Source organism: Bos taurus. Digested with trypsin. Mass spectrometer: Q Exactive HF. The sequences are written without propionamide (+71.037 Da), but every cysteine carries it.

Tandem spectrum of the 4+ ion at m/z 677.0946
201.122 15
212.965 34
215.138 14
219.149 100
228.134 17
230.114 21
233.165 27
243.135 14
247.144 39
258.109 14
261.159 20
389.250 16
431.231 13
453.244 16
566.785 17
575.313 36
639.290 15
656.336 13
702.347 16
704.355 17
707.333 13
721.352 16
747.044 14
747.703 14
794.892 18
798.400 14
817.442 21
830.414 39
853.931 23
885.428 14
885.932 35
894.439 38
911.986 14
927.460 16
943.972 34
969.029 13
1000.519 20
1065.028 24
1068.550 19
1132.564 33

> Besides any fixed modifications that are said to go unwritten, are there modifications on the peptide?
Yes, specifically oxidation on M17.

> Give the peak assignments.
y3 +GGK 261.159; y4 +K 389.250; y6 +AD 575.313; y7 +E 704.355; y8 +L 817.442; y11 +PAM(+15.99) 1132.564; y11++ 566.785; y14++ +THA 721.352; y15++ +F 794.892; y16++ +A 830.414; y17++ +Q 894.439; y18++ +V 943.972; y19++ +L 1000.519; y20++ +E 1065.028; b2 +VF 247.144; y17-H2O++ 885.428; y17-NH3++ 885.932; b4-H2O 431.231; a2 219.149; internal EL-CO 215.138; internal VQ 228.134; internal TQ 230.114; internal EL 243.135; internal QE 258.109

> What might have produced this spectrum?
VFTTQELVQAFTHAPAM(+15.99)LEADKGGK
Certainty: near certain

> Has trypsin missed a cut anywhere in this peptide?
Total missed: 1 (after K22).

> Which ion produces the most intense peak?
The m/z 219.149 peak is a2, meaning the first 2 residues (VF), charge 1+, minus CO.

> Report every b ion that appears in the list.
b2.

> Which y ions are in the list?
y3, y4, y6, y7, y8, y11, y14, y15, y16, y17, y18, y19 and y20.